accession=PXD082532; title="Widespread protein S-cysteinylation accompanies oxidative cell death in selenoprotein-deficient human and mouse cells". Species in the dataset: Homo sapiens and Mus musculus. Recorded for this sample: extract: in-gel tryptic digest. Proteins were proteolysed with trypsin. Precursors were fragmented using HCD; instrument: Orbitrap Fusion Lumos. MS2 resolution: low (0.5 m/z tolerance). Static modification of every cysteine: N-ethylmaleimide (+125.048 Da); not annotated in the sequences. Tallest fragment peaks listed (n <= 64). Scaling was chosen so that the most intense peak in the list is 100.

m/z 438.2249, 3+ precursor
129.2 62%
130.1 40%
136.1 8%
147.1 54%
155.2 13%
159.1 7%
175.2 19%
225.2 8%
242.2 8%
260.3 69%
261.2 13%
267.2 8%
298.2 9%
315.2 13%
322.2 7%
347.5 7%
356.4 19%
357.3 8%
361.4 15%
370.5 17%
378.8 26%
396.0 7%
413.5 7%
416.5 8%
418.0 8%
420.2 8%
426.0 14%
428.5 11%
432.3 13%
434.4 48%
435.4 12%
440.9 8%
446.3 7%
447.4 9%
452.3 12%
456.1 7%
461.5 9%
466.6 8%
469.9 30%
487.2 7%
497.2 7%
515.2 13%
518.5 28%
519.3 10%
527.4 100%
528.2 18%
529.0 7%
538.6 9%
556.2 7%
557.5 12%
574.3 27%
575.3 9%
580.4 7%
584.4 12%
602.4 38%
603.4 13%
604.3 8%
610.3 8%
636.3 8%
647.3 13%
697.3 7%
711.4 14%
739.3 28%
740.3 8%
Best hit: [Acetyl]-RSASASHQADIK
Posterior probability: 75%
Peak annotations:
* 147.1 = y1
* 260.3 = y2
* 446.3 = y4
* 574.3 = y5
* 711.4 = y6
* 356.4 = y6^2+
* 515.2 = b5
* 602.4 = b6
* 739.3 = b7
* 370.5 = b7^2+
* 434.4 = b8^2+
* 527.4 = b10^2+
* 129.2 = y1-18
* 242.2 = y2-18
* 497.2 = b5-18
* 469.9 = b9^2+ or y9-18^2+
* 432.3 = prec-18^3+
* 575.3 = y5 isotope
* 603.4 = b6 isotope
* 740.3 = b7 isotope